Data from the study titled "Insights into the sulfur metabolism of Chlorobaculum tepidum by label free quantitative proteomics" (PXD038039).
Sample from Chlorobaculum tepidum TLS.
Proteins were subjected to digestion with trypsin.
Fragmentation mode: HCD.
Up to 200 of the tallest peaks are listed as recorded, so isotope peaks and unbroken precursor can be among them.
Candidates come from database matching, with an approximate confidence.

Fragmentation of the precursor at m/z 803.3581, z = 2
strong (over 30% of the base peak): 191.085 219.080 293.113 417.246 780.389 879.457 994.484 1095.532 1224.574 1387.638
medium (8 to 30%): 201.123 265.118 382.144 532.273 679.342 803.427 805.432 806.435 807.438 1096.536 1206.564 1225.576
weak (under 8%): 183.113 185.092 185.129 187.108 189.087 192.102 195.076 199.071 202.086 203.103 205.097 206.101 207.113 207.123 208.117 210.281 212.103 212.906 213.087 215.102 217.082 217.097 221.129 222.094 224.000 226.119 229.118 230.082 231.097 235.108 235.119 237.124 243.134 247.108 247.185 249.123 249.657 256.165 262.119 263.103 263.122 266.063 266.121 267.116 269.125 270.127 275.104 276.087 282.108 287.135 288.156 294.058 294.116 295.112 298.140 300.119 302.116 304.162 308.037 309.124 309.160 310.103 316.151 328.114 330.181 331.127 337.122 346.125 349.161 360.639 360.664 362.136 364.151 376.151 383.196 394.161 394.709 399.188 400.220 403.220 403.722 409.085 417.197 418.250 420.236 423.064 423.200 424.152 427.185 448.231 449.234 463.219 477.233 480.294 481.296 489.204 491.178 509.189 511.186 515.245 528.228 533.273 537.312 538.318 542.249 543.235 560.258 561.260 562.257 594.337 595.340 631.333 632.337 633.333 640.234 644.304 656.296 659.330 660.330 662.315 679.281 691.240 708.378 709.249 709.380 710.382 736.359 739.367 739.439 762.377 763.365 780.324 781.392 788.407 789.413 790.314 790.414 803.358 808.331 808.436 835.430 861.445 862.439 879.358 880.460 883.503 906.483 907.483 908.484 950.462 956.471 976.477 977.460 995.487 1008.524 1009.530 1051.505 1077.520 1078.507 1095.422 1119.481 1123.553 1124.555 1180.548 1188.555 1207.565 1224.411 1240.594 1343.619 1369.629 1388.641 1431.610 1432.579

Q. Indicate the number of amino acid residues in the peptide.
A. 13 residues in total.

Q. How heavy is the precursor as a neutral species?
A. Mass (neutral) 1604.702 Da, computed as (m/z − 1.00728) × 2.

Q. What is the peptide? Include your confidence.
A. SMYETDVTFDIER (99%)

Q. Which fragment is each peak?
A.
183.113: internal VT-H2O
187.108: internal DV-CO
189.087: internal TD-CO
191.085: a2
199.071: internal TD-H2O
201.123: internal VT
203.103: internal ET-CO
213.087: internal ET-H2O
215.102: internal DV
217.082: internal TD
219.080: b2
221.129: internal TF-CO
229.118: internal DI
231.097: internal ET
235.108: internal FD-CO
243.134: internal IE
249.123: internal TF
263.103: internal FD
265.118: internal YE-CO
266.121: internal YE-CO+i
267.116: internal MY-CO
275.104: internal YE-H2O
287.135: y2-NH3
293.113: internal YE
294.116: internal YE+i
295.112: internal MY
298.140: internal TDV-H2O
304.162: y2
316.151: internal TDV
328.114: internal ETD-H2O
346.125: internal ETD
364.151: internal TFD
376.151: internal YET-H2O
382.144: b3
394.161: internal YET
400.220: y3-NH3
417.197: internal TDVT
417.246: y3
418.250: y3+i
424.152: internal MYE
463.219: internal DVTF
477.233: internal TFDI
509.189: internal YETD
511.186: b4
515.245: y4-NH3
532.273: y4
533.273: y4+i
662.315: y5-NH3
679.342: y5
709.249: b6-H2O
762.377: y6-H2O
763.365: y6-NH3
780.389: y6
781.392: y6+i
803.358: precursor(2+)
861.445: y7-H2O
879.457: y7
880.460: y7+i
976.477: y8-H2O
977.460: y8-NH3
994.484: y8
995.487: y8+i
1077.520: y9-H2O
1078.507: y9-NH3
1095.532: y9
1096.536: y9+i
1206.564: y10-H2O
1207.565: y10-H2O+i
1224.574: y10
1225.576: y10+i
1369.629: y11-H2O
1387.638: y11
1388.641: y11+i
1431.610: b12

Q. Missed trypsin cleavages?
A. The peptide contains none.

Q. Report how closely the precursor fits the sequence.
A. The calculated value is m/z 803.3587, and the resulting error is -0.7 ppm.

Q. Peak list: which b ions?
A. b2, b3, b4 and b12.